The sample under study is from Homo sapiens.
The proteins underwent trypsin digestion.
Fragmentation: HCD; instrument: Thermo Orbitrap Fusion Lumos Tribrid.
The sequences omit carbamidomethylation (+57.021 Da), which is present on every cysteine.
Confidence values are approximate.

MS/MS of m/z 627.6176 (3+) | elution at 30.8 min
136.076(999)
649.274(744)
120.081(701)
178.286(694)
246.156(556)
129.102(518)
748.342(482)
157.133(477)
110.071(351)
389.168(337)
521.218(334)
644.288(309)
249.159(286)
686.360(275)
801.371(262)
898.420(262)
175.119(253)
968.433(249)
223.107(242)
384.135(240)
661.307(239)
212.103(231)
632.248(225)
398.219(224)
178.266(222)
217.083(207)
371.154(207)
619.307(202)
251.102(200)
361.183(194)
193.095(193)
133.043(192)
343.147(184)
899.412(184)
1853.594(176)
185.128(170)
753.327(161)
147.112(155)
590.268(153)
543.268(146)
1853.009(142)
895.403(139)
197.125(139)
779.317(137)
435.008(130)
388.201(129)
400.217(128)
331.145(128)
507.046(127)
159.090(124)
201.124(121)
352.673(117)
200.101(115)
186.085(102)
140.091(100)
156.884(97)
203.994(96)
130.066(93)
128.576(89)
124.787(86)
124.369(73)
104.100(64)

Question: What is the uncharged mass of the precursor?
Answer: It comes to 1879.831 Da, via (m/z − 1.00728) × 3.

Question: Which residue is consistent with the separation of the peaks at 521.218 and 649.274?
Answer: Gap: 128.056 | Match: glutamine (Q) | Residue mass: 128.059

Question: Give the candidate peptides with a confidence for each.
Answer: LFHMDPSGTFVQCDAR
Conf.: 0.99

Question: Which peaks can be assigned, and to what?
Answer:
imm. H: 110.071
imm. F: 120.081
imm. C(cam): 133.043
y1: 175.119
y2: 246.156
y3: 361.183
int(HMD): 384.135
b3: 398.219
y4: 521.218
y5-NH3: 632.248
b5: 644.288
y5: 649.274
y6: 748.342
y7: 895.403
b9-H2O: 968.433

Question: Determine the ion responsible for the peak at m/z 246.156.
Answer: m/z 246.156 corresponds to y2, i.e. the last 2 residues (AR), charge 1+.